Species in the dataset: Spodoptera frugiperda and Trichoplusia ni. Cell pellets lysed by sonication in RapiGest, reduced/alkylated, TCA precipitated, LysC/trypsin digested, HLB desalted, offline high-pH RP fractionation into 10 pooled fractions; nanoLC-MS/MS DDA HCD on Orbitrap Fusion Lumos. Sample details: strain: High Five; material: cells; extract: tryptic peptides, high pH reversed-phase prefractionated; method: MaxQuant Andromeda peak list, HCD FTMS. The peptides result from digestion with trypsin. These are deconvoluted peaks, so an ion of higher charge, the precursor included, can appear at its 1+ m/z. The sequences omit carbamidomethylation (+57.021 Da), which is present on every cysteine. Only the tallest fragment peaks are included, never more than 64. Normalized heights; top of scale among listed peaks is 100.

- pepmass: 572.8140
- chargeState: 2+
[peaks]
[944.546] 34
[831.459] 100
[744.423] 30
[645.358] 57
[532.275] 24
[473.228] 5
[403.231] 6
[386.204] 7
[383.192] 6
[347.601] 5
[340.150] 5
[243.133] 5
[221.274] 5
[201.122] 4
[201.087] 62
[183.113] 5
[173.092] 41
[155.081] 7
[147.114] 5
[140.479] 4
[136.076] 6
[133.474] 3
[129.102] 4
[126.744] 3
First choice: AEISVLEQQK
Posterior probability: 0.99
Calculated monoisotopic mass: 1143.6136 Da; Precursor mass error: -0.1 ppm; Intensity explained: 88%; Cleavages seen: 7 of 9; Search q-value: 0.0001; Observed mass: 1143.613 Da
Peak identities:
y1+: 147.114
y3+: 403.231
y4+: 532.275
y5+: 645.358
y6+: 744.423
y7+: 831.459
y8+: 944.546
b2+: 201.087
y1-H2O+: 129.102
y3-NH3+: 386.204
b4-H2O+: 383.192
a2+: 173.092
int EI: 243.133